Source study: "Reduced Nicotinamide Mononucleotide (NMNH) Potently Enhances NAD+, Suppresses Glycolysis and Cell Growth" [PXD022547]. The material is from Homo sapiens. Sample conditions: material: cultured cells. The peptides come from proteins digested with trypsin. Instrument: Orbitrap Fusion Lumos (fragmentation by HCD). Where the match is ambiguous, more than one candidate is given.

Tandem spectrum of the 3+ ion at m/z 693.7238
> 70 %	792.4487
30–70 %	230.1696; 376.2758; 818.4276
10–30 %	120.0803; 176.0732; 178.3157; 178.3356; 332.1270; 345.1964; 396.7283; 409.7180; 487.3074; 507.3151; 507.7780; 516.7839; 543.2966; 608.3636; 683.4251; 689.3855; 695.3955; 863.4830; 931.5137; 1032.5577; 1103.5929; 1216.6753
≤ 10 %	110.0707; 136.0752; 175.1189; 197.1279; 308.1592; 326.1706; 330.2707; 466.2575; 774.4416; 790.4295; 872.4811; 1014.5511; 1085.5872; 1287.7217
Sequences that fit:
  (+229.16)-MQK(+72.02)EITALAPSTMK(+229.16), 75%
  something else, 25%
Measured neutral mass: 2078.150 Da
Fragment assignments: 792.4487: y5, 818.4276: b4, 230.1696: cleaved tag, 376.2758: y1, 1103.5929: b7, 507.7780: b6-H2O^2, 689.3855: b3, 695.3955: y4, 345.1964: b3^2, 409.7180: b4^2, 516.7839: b6^2, 507.3151: y2, 863.4830: y6, 608.3636: y3, 396.7283: y5^2, 1032.5577: b6, 931.5137: b5, 543.2966: b7-H2O^2, 1216.6753: b8, 1287.7217: b9, 1014.5511: b6-H2O, 774.4416: y5-H2O, 1085.5872: b7-H2O, 790.4295: a4, 466.2575: b5^2